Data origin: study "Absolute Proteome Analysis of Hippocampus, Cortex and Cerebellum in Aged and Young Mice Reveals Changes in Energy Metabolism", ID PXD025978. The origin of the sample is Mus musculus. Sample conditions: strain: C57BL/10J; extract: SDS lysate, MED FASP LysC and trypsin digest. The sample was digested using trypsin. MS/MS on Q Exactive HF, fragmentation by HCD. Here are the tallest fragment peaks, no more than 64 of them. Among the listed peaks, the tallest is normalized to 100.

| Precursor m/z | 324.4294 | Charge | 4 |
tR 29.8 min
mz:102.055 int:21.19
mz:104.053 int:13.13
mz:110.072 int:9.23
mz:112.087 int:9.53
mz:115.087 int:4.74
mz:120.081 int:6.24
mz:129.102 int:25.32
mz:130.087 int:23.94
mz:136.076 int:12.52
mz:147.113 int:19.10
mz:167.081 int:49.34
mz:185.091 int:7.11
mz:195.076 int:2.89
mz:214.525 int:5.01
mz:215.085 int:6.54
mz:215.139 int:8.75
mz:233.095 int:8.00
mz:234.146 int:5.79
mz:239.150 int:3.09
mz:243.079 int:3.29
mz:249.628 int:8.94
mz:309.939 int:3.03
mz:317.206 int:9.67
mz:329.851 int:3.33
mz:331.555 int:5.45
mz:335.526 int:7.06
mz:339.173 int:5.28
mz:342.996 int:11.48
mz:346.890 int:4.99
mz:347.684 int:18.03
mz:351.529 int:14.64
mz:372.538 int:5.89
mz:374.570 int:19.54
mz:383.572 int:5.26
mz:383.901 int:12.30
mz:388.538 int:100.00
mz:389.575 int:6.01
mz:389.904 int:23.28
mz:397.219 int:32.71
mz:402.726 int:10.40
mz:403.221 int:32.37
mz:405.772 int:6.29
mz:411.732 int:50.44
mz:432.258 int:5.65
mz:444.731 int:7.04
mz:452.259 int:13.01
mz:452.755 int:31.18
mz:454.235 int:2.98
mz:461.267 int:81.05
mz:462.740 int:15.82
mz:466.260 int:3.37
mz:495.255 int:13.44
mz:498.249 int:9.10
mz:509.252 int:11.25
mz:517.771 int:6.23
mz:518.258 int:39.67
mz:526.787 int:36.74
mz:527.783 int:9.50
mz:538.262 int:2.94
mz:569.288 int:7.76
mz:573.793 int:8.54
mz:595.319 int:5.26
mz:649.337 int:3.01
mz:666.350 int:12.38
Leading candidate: IEMVRAYREK
Posterior probability: 99%
Mass error: +1.7 ppm; Bonds covered: 7 of 9; Species: Mus musculus; Neutral mass: 1293.688 Da
Marked peaks:
mz:102.055 int:21.19 imm. E
mz:104.053 int:13.13 imm. M
mz:110.072 int:9.23 n/a
mz:112.087 int:9.53 imm. R-NH3
mz:115.087 int:4.74 n/a
mz:120.081 int:6.24 n/a
mz:129.102 int:25.32 y1-H2O
mz:130.087 int:23.94 y1-NH3
mz:136.076 int:12.52 imm. Y
mz:147.113 int:19.10 y1
mz:167.081 int:49.34 n/a
mz:185.091 int:7.11 n/a
mz:195.076 int:2.89 n/a
mz:214.525 int:5.01 n/a
mz:215.085 int:6.54 n/a
mz:215.139 int:8.75 a2
mz:233.095 int:8.00 n/a
mz:234.146 int:5.79 n/a
mz:239.150 int:3.09 n/a
mz:243.079 int:3.29 n/a
mz:249.628 int:8.94 n/a
mz:309.939 int:3.03 n/a
mz:317.206 int:9.67 n/a
mz:329.851 int:3.33 n/a
mz:331.555 int:5.45 n/a
mz:335.526 int:7.06 n/a
mz:339.173 int:5.28 n/a
mz:342.996 int:11.48 n/a
mz:346.890 int:4.99 n/a
mz:347.684 int:18.03 n/a
mz:351.529 int:14.64 y8^3+
mz:372.538 int:5.89 n/a
mz:374.570 int:19.54 n/a
mz:383.572 int:5.26 n/a
mz:383.901 int:12.30 n/a
mz:388.538 int:100.00 n/a
mz:389.575 int:6.01 n/a
mz:389.904 int:23.28 n/a
mz:397.219 int:32.71 n/a
mz:402.726 int:10.40 y6-H2O^2+
mz:403.221 int:32.37 y6-NH3^2+
mz:405.772 int:6.29 n/a
mz:411.732 int:50.44 y6^2+
mz:432.258 int:5.65 y3
mz:444.731 int:7.04 n/a
mz:452.259 int:13.01 y7-H2O^2+
mz:452.755 int:31.18 y7-NH3^2+
mz:454.235 int:2.98 n/a
mz:461.267 int:81.05 y7^2+
mz:462.740 int:15.82 n/a
mz:466.260 int:3.37 n/a
mz:495.255 int:13.44 n/a
mz:498.249 int:9.10 n/a
mz:509.252 int:11.25 n/a
mz:517.771 int:6.23 n/a
mz:518.258 int:39.67 n/a
mz:526.787 int:36.74 y8^2+
mz:527.783 int:9.50 n/a
mz:538.262 int:2.94 n/a
mz:569.288 int:7.76 n/a
mz:573.793 int:8.54 n/a
mz:595.319 int:5.26 y4
mz:649.337 int:3.01 y5-NH3
mz:666.350 int:12.38 y5